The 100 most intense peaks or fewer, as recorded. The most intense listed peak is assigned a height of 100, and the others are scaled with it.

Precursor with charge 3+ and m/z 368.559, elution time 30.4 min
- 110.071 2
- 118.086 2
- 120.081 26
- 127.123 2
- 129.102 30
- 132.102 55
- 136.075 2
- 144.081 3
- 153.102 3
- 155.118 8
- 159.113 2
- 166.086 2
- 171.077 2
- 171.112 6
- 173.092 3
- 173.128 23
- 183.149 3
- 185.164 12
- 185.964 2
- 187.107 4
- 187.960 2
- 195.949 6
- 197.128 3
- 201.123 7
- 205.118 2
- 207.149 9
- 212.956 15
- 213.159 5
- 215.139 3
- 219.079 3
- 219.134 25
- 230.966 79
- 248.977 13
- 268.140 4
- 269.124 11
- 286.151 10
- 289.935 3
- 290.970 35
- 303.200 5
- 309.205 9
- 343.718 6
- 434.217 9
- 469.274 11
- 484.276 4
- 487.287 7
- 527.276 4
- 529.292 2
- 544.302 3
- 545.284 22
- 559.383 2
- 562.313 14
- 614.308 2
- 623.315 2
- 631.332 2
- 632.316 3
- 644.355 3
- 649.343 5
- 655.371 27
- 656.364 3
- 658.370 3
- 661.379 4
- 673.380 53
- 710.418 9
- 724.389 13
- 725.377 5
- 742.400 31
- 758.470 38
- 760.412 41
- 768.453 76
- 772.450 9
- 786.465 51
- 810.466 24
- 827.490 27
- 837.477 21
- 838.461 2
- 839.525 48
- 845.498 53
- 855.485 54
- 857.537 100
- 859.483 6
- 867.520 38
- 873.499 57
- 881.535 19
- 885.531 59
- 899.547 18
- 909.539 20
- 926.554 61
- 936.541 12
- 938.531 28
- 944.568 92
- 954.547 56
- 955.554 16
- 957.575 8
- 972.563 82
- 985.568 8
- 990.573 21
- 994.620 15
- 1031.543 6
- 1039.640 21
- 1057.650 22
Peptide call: ERMKKLVSI, confident
Share of listed intensity explained: 44%
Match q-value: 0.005
Protein: UDP-N-acetylglucosamine--peptide N-acetylglucosaminyltransferase 110 kDa subunit (OGT, O15294)
Residues: 484-492
Precursor neutral mass: 1102.655 Da
Stretches of unproven order: E1-R2, M3-K4
Ions assigned: y1 at 132.102, y2-H2O at 201.123, y2 at 219.134, b2-H2O at 268.140, b2-NH3 at 269.124, b2 at 286.151, b4-H2O at 527.276, b4 at 545.284, y5 at 559.383, b5-H2O at 655.371, b5 at 673.380, a6 at 758.470, b6-H2O at 768.453, b6 at 786.465, a7 at 857.537, b7-H2O at 867.520, b7 at 885.531, a8 at 944.568, b8-H2O at 954.547, b8-H2O iso1 at 955.554, b8 at 972.563

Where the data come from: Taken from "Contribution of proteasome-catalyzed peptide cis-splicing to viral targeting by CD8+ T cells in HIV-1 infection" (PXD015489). The specimen is from Homo sapiens. Sample details: strain: C8166; material: T cell line cells; treatment: uninfected; extract: HLA class I-bound peptides (W6/32 immunoprecipitation). Note that the peptides were measured with no protease digestion. MS/MS acquired on Orbitrap Fusion Lumos.